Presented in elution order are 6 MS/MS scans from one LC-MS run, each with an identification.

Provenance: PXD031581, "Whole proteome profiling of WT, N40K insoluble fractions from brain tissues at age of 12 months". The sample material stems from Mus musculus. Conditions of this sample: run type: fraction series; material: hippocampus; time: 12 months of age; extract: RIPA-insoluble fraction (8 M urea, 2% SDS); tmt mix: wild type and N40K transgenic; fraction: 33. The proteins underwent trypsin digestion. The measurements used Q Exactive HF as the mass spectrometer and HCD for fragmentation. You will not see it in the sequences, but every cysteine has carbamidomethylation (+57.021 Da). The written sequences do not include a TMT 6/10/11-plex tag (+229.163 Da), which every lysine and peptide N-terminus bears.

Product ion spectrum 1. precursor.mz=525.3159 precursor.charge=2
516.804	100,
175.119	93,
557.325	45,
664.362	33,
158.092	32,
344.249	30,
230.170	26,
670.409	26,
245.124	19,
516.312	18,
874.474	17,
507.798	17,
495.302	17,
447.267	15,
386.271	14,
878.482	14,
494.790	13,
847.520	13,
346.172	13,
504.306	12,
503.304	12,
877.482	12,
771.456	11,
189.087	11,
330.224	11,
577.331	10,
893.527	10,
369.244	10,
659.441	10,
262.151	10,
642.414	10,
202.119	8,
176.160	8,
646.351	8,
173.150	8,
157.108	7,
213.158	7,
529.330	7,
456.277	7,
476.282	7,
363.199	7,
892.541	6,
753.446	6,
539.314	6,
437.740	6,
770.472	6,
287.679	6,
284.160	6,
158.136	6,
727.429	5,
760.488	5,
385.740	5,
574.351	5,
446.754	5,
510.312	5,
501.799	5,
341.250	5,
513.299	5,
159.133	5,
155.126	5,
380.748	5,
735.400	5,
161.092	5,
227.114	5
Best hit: RSTITSR
Assignment confidence: 90%
Also possible: RSTLTSR (prob. 10%)
Explained intensity: 59%
Assignments, taking the likeliest candidate:
mz,ion
157.108,y(1)-H2O
158.092,y(1)-NH3
161.092,int ST-CO
175.119,y(1)
189.087,int ST
230.170,cleaved tag
245.124,y(2)-NH3
262.151,y(2)
346.172,y(3)-NH3
363.199,y(3)
385.740,b(5)-H2O++
386.271,b(1)
456.277,b(2)-NH3
476.282,y(4)
516.312,parent-H2O++
516.804,parent-NH3++
557.325,b(3)-NH3
574.351,b(3)
577.331,y(5)
646.351,y(6)-H2O
664.362,y(6)
670.409,b(4)-NH3
770.472,b(5)-H2O
771.456,b(5)-NH3

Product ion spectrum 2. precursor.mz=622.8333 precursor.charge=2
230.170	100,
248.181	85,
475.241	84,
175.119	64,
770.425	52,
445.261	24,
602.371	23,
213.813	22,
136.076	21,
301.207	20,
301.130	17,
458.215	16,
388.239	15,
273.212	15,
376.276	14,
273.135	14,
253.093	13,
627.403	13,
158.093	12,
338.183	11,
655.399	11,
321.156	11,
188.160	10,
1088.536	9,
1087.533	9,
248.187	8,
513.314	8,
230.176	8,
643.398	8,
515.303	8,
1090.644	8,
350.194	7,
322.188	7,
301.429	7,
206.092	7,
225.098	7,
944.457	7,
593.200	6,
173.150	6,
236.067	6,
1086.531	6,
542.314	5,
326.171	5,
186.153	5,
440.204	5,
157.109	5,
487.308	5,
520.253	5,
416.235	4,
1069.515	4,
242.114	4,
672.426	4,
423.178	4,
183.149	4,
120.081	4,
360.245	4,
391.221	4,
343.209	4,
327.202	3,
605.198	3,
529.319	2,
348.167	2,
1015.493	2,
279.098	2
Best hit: ASGPIDHYR
Assignment confidence: 99%
Also possible: none in contention
Explained intensity: 62%
Assignments:
mz,ion
136.076,immonium Y
157.109,y(1)-H2O
158.093,y(1)-NH3
175.119,y(1)
225.098,int DH-CO
230.170,cleaved tag
242.114,int SGP
253.093,int DH
273.135,int HY-CO
273.212,a(1)
301.130,int HY
301.207,b(1)
321.156,y(2)-NH3
326.171,int PID
338.183,y(2)
360.245,a(2)
388.239,b(2)
445.261,b(3)
458.215,y(3)-NH3
475.241,y(3)
542.314,b(4)
627.403,a(5)
655.399,b(5)
770.425,b(6)
944.457,y(8)

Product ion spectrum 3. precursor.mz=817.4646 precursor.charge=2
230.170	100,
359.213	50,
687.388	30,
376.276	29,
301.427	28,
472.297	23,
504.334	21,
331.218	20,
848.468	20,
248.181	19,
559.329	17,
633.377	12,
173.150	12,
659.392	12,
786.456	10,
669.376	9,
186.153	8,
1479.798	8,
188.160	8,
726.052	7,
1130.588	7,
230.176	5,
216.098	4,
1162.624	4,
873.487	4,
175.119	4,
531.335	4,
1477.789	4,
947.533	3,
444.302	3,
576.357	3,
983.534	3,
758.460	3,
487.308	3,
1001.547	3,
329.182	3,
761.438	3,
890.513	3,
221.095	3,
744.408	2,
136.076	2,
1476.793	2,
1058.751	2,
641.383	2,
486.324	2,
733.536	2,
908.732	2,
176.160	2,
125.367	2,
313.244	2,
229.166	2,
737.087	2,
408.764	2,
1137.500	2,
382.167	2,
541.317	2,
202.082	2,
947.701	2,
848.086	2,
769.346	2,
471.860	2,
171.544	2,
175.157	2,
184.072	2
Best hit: ELSQVSQEQK
Assignment confidence: 99%
Also possible: none in contention
Explained intensity: 72%
Assignments:
mz,ion
216.098,int SQ
230.170,cleaved tag
329.182,int LSQ
331.218,a(1)
359.213,b(1)
376.276,y(1)
444.302,a(2)
472.297,b(2)
486.324,y(2)-H2O
487.308,y(2)-NH3
504.334,y(2)
531.335,a(3)
541.317,b(3)-H2O
559.329,b(3)
633.377,y(3)
659.392,a(4)
669.376,b(4)-H2O
687.388,b(4)
744.408,y(4)-NH3
758.460,a(5)
761.438,y(4)
786.456,b(5)
848.468,y(5)
873.487,b(6)
947.533,y(6)
983.534,b(7)-H2O
1001.547,b(7)
1130.588,b(8)
1162.624,y(8)

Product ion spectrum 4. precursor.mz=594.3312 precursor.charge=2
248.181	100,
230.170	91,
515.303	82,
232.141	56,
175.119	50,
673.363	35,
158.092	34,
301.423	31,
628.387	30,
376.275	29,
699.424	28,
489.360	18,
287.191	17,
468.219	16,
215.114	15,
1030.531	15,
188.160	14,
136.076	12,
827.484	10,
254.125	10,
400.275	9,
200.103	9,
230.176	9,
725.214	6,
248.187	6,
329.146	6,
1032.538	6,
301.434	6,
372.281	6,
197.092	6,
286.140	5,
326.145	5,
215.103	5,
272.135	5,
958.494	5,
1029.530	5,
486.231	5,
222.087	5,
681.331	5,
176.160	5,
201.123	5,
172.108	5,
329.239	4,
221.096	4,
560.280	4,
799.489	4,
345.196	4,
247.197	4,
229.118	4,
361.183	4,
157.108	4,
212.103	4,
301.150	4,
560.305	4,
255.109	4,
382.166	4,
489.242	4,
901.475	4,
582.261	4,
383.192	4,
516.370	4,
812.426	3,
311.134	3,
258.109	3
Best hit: GLDIAQEGR
Assignment confidence: 99%
Also possible: none in contention
Explained intensity: 58%
Assignments:
mz,ion
157.108,y(1)-H2O
158.092,y(1)-NH3
172.108,int AQ-CO
175.119,y(1)
200.103,int AQ
201.123,int LD-CO
215.114,y(2)-NH3
229.118,int LD
230.170,cleaved tag
232.141,y(2)
258.109,int QE
287.191,b(1)
311.134,int AQE-H2O
329.146,int AQE
361.183,y(3)
372.281,a(2)
400.275,b(2)
489.242,y(4)
515.303,b(3)
560.280,y(5)
628.387,b(4)
673.363,y(6)
699.424,b(5)
799.489,a(6)
827.484,b(6)
901.475,y(8)

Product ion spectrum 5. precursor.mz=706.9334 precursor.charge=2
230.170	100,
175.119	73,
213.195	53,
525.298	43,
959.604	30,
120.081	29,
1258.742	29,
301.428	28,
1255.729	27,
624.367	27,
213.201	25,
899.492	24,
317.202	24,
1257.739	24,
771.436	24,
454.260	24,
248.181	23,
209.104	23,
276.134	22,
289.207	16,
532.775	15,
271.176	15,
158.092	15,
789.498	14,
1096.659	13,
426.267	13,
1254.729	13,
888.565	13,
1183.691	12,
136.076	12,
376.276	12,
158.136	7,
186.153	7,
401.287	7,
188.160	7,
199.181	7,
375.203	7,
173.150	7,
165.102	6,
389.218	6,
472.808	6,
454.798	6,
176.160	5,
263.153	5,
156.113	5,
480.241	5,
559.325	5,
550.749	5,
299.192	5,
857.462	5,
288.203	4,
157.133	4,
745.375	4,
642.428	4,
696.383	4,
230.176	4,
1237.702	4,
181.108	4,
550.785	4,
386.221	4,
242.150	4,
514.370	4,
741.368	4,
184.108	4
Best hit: SHAVFQIILR
Assignment confidence: 99%
Also possible: none in contention
Explained intensity: 59%
Assignments:
mz,ion
120.081,immonium F
158.092,y(1)-NH3
175.119,y(1)
181.108,int HA-CO
209.104,int HA
230.170,cleaved tag
242.150,int QI
271.176,y(2)-NH3
276.134,int FQ
288.203,y(2)
289.207,a(1)
317.202,b(1)
375.203,int VFQ
386.221,b(5)++
389.218,int FQI
401.287,y(3)
426.267,a(2)
454.260,b(2)
514.370,y(4)
525.298,b(3)
624.367,b(4)
642.428,y(5)
771.436,b(5)
789.498,y(6)
888.565,y(7)
899.492,b(6)
959.604,y(8)
1096.659,y(9)

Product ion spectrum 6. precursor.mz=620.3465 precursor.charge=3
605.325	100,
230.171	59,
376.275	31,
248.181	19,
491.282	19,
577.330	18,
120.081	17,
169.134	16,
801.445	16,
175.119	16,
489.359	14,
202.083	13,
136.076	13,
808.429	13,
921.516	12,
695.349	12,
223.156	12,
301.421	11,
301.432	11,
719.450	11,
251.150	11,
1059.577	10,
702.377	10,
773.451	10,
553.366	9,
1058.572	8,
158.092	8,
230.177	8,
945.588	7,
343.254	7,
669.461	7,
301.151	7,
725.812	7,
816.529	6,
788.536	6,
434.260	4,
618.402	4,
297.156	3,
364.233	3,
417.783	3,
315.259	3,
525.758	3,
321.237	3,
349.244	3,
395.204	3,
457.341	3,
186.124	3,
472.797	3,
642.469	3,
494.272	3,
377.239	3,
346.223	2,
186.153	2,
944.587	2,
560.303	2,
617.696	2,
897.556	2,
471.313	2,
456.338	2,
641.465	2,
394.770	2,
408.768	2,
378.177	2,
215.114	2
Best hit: FGGNPVHLISNVYGR
Assignment confidence: 99%
Also possible: none in contention
Explained intensity: 64%
Assignments:
mz,ion
120.081,immonium F
136.076,immonium Y
158.092,y(1)-NH3
175.119,y(1)
202.083,int SN
215.114,y(2)-NH3
223.156,int HL-CO
230.171,cleaved tag
251.150,int HL
301.151,int SNV
349.244,a(1)
364.233,int HLI
377.239,b(1)
378.177,y(3)-NH3
395.204,y(3)
434.260,b(2)
491.282,b(3)
494.272,y(4)
577.330,a(4)
605.325,b(4)
695.349,y(6)
702.377,b(5)
773.451,a(6)
801.445,b(6)
808.429,y(7)
921.516,y(8)
1058.572,y(9)
1059.577,y(9) isotope